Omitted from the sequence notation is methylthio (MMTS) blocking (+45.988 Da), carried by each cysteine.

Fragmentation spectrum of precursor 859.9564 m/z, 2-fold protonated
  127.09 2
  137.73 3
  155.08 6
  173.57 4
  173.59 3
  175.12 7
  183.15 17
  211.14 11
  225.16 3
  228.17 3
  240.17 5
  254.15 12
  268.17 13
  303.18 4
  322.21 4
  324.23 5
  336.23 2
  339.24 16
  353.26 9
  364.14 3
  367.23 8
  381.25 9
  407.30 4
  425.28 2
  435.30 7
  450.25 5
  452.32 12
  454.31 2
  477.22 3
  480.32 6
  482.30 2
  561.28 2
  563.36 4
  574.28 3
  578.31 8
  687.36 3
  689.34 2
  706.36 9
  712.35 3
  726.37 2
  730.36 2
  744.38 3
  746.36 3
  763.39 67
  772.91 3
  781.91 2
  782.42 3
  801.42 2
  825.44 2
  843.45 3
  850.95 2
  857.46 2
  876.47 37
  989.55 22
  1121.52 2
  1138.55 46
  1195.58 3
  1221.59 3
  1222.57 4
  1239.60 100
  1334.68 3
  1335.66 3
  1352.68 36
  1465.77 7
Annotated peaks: 175.12 y1, 303.18 y2, 578.31 y4, 706.36 y5, 763.39 y6, 876.47 y7, 989.55 y8, 1138.55 y9, 1239.60 y10, 1352.68 y11, 1465.77 y12, 781.91 y13 2+, 254.15 b3, 367.23 b4, 480.32 b5, 730.36 b7, 843.45 b8, 561.28 y4-NH3, 689.34 y5-NH3, 746.36 y6-NH3, 1121.52 y9-NH3, 1221.59 y10-H2O, 1222.57 y10-NH3, 1334.68 y11-H2O, 1335.66 y11-NH3, 772.91 y13-H2O 2+, 801.42 y14-H2O 2+, 563.36 b6-H2O, 712.35 b7-H2O, 825.44 b8-H2O, 339.24 a4, 452.32 a5, 850.95 parent-H2O 2+, 127.09 int GP-CO, 155.08 int GP, 183.15 int PL-CO, 211.14 int PL, 268.17 int GPL, 324.23 int PLL, 364.14 int LTC, 381.25 int GPLL, 425.28 int PLLT, 477.22 int LLTC, 574.28 int PLLTC, 687.36 int PLLTCL, 782.42 y13 2+ 13C
Likeliest peptide: VGPLLTCLLGQQFQR
Assignment confidence: 0.99
Error: -1.5 ppm
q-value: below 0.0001
Protein: Lactoperoxidase (Lpo, Q5SW46)
Location: 622-636
Species: Mus musculus
Neutral mass: 1717.898 Da
Residues the ladder does not order: V1-G2, Q12-F13

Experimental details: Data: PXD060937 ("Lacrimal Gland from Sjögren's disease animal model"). Species of origin: Mus musculus. Lacrimal glands lysed in 8 M urea buffer, sonicated; 200 µg protein digested with trypsin/Lys-C on S-Trap; nanoLC (C18, 120 min gradient) on Orbitrap Fusion, DDA top-20 HCD, label-free quantitation. Sample conditions: material: lacrimal gland; strain: BALB/c; health: healthy control; time: 38 weeks of age; extract: urea lysate, S-Trap tryptic digest. The enzyme used for digestion was trypsin. Spectra were recorded on Orbitrap Fusion ETD using HCD fragmentation.